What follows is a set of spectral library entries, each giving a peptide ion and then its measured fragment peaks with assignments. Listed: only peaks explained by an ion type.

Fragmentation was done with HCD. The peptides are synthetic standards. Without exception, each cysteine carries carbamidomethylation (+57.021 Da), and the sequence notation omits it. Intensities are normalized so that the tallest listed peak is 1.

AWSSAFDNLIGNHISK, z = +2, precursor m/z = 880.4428
110.07=0.047 "imm H"
120.08=0.115 "imm F"
129.10=0.098 "y1-H2O"
147.11=0.105 "y1"
159.09=0.238 "imm W"
228.10=0.372 "internal SSA-H2O"
230.13=0.624 "a2"
234.14=0.336 "y2"
246.11=0.096 "internal SSA"
251.15=0.096 "internal HI"
258.12=1.000 "b2"
274.12=0.047 "internal WS"
309.13=0.195 "internal GNH"
327.14=0.094 "b3-H2O"
345.15=0.169 "b3"
347.23=0.186 "y3"
377.15=0.050 "internal FDN"
414.18=0.200 "b4-H2O"
422.22=0.224 "internal IGNH"
432.19=0.055 "b4"
475.23=0.078 "a5"
484.29=0.240 "y4"
485.21=0.124 "b5-H2O"
503.23=0.087 "b5"
598.33=0.134 "y5"
629.33=0.058 "y11^2+"
637.34=0.052 "y6-H2O"
638.33=0.130 "y6-NH3"
655.35=0.971 "y6"
708.37=0.067 "y13^2+"
742.88=0.051 "y14-H2O^2+"
743.37=0.071 "y14-NH3^2+"
751.42=0.065 "y7-NH3"
751.89=0.093 "y14^2+"
768.44=0.581 "y7"
871.43=0.057 "p-H2O^2+"
978.53=0.089 "y9-NH3"
992.44=0.097 "b9"
995.56=0.398 "y9"
1093.57=0.099 "y10-NH3"
1110.59=0.449 "y10"
1239.65=0.051 "y11-H2O"
1240.63=0.113 "y11-NH3"
1257.66=0.522 "y11"
1311.66=0.053 "y12-NH3"
1328.69=0.206 "y12"
1415.73=0.217 "y13"
1484.74=0.049 "y14-H2O"
1502.76=0.433 "y14"
ID confidence: 0.99

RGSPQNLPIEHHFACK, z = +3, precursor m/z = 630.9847
102.05=0.056 "imm E"
110.07=0.315 "imm H"
120.08=0.063 "imm F"
129.10=0.591 "y1-H2O"
130.09=0.166 "y1-NH3"
147.11=0.258 "y1"
183.15=0.117 "internal LP-CO"
185.09=0.066 "internal SP"
199.61=0.038 "b4^2+"
211.14=0.048 "internal LP"
226.12=0.069 "internal PQ"
257.14=0.043 "internal HF-CO"
263.64=0.095 "b5^2+"
267.11=0.037 "internal EH"
273.16=0.036 "a3"
275.12=0.085 "internal HH"
285.13=0.086 "internal HF"
301.16=0.204 "b3"
307.14=0.162 "y2"
312.15=0.071 "b6-NH3^2+"
320.66=0.103 "b6^2+"
331.66=0.038 "y5^2+"
377.20=0.039 "b7^2+"
378.18=0.091 "y3"
398.22=0.038 "b4"
400.19=0.046 "y6^2+"
498.28=0.053 "a5"
525.25=0.151 "y4"
526.27=0.517 "b5"
551.23=0.045 "internal EHHF"
569.78=0.096 "y9^2+"
612.32=0.207 "a6"
614.31=0.141 "internal PIEHH"
623.29=0.120 "b6-NH3"
640.32=1.000 "b6"
662.31=0.242 "y5"
725.41=0.310 "a7"
753.40=0.234 "b7"
761.37=0.107 "internal PIEHHF"
799.36=0.175 "y6"
910.40=0.035 "y7-H2O"
928.41=0.093 "y7"
1041.50=0.091 "y8"
1064.58=0.051 "a10"
1092.57=0.106 "b10"
1120.53=0.042 "y9-H2O"
1138.54=0.280 "y9"
1229.63=0.095 "b11"
ID confidence: 0.99

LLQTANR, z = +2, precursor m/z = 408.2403
101.07=0.076 "imm Q"
175.12=0.047 "y1"
199.18=0.641 "a2"
227.18=0.194 "b2"
230.11=0.013 "internal QT"
242.15=0.041 "internal LQ"
272.14=0.024 "y2-NH3"
286.15=0.229 "y5-H2O^2+"
289.16=0.048 "y2"
295.16=0.063 "y5^2+"
342.69=0.049 "y6-H2O^2+"
351.70=0.027 "y6^2+"
355.23=0.031 "b3"
360.20=0.107 "y3"
399.23=0.012 "p-H2O^2+"
443.24=0.011 "y4-H2O"
444.22=0.016 "y4-NH3"
461.25=0.420 "y4"
571.29=0.145 "y5-H2O"
572.28=0.174 "y5-NH3"
589.31=1.000 "y5"
684.38=0.012 "y6-H2O"
685.37=0.012 "y6-NH3"
702.39=0.150 "y6"
ID confidence: 0.99

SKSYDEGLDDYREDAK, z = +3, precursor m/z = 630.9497
102.05=0.016 "imm E"
129.10=1.000 "y1-H2O"
130.09=0.087 "y1-NH3"
136.08=0.098 "imm Y"
143.12=0.023 "internal GL-CO"
147.11=0.155 "y1"
171.11=0.062 "internal GL"
187.07=0.020 "internal EG"
198.12=0.048 "b2-H2O"
199.11=0.032 "b2-NH3"
200.14=0.042 "y2-H2O"
201.12=0.030 "y2-NH3"
216.13=0.185 "b2"
217.08=0.037 "internal DE-CO"
218.15=0.322 "y2"
223.11=0.302 "internal SY-CO"
245.08=0.082 "internal DE"
251.10=0.081 "internal SY"
279.10=0.055 "internal YD"
285.16=0.038 "b3-H2O"
302.10=0.071 "internal DEG"
303.17=0.051 "b3"
316.11=0.033 "internal EDA"
333.18=0.017 "y3"
366.13=0.092 "internal SYD"
391.20=0.080 "y6^2+"
408.14=0.013 "internal YDE"
415.18=0.021 "internal DEGL"
449.21=0.018 "internal YRE"
462.22=0.019 "y4"
562.76=0.021 "y9^2+"
564.24=0.161 "internal DYRE"
581.25=0.023 "b5"
591.27=0.048 "y10^2+"
618.32=0.033 "y5"
646.79=0.049 "y11-H2O^2+"
655.80=0.053 "y11^2+"
713.31=0.062 "y12^2+"
763.37=0.019 "y6-H2O"
767.32=0.019 "b7"
781.38=0.148 "y6"
794.84=0.037 "y13^2+"
795.33=0.040 "y13^2+ isotope"
829.35=0.020 "y14-H2O^2+"
837.35=0.014 "b14^2+"
838.35=0.073 "y14^2+"
896.41=0.070 "y7"
993.43=0.022 "y8-H2O"
994.41=0.018 "y8-NH3"
1011.44=0.127 "y8"
1093.45=0.063 "b10-NH3"
1124.52=0.027 "y9"
1163.53=0.015 "y10-H2O"
1164.51=0.018 "y10-NH3"
1181.54=0.113 "y10"
1293.58=0.013 "y11-NH3"
1310.59=0.037 "y11"
1425.61=0.074 "y12"
ID confidence: 0.99